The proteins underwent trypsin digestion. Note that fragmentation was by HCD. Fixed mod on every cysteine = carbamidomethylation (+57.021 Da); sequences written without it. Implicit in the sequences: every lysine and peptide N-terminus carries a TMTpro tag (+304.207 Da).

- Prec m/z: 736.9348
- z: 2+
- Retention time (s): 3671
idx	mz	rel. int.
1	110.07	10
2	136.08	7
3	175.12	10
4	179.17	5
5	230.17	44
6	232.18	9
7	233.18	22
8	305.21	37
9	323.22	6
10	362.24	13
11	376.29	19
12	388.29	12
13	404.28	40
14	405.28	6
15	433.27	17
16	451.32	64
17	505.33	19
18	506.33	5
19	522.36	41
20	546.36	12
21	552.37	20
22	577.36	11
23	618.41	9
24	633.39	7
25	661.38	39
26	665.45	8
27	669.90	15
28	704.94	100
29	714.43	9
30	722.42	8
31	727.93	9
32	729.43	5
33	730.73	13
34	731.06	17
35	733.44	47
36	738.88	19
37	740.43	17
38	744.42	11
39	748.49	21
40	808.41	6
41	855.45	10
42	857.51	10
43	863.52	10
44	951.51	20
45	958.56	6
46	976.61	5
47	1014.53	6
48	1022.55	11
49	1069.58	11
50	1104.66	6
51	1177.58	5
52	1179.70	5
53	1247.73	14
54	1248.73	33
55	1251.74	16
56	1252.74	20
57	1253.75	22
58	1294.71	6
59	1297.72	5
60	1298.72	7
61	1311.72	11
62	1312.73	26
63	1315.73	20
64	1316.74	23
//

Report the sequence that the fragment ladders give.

From precursor m/z 736.9348 and charge 2+, the neutral mass comes to 1471.855 Da.

y series (read from the C-terminus; start 19.018, water plus a proton):
y1 451.32: +432.30 = K(+304.21)
y2 552.37: +101.05 = T
y3 665.45: +113.08 = L/I
MH+ minus the last y ion: 807.41 = a gap (residues unknown)

b ladder from the N-terminus, baseline proton = 1.007:
b1 362.24: +361.23 = G with the terminal +304.21
b2 433.27: +71.03 = A
b3 546.36: +113.09 = L/I
b4 661.38: +115.02 = D
b5 808.41: +147.03 = M(+15.99)
b7 1022.55: +214.14 = tentatively L/I + T, order unknown
From the final b ion to the whole peptide (MH+ minus water): 432.30 = K(+304.21)

The match is GALDM(ox)LTK (calculated mass 1471.857 Da). The masses do not tell L from I, so that choice is not read from the ladders.

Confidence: 0.99
Peaks accounted for: 305.21 tag ion; 362.24 b1; 405.28 a2; 433.27 b2; 451.32 y1; 546.36 b3; 552.37 y2; 633.39 a4; 661.38 b4; 665.45 y3; 704.94 precursor-CH4SO++; 727.93 precursor-H2O++; 744.42 b5-CH4SO; 748.49 y4-CH4SO; 808.41 b5; 857.51 b6-CH4SO; 863.52 y5-CH4SO; 958.56 b7-CH4SO; 976.61 y6-CH4SO; 1022.55 b7